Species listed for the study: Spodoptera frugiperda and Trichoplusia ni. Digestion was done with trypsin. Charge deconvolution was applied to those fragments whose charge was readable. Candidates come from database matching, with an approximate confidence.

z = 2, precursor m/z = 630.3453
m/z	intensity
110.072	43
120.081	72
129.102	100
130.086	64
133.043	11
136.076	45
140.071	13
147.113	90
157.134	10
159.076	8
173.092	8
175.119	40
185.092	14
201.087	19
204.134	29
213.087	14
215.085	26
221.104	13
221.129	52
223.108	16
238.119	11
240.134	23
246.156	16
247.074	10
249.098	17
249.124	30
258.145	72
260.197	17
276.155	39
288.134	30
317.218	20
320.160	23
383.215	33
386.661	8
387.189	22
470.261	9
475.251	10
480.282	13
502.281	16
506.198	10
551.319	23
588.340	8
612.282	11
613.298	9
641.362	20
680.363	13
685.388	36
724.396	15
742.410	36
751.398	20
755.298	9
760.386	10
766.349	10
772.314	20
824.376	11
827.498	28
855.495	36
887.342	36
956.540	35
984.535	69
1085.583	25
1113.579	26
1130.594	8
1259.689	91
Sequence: LREIETLEEK, probability 99%
PTMs: none; Elemental formula: C54H94N14O20; Monoisotopic mass: 1258.6769 Da; Error: -0.7 ppm; Explained intensity: 45%; Bonds covered: 5 of 9; Neutral mass: 1258.676 Da
Annotation: y1-H2O 129.102, y1-NH3 130.086, y1 147.113, y2-H2O 258.145, y2 276.155, y3-H2O 387.189, b5 641.362, b6-H2O 724.396, b6 742.410, a7 827.498, b7 855.495, a8 956.540, b8 984.535, a9 1085.583, b9 1113.579, precursor 1259.689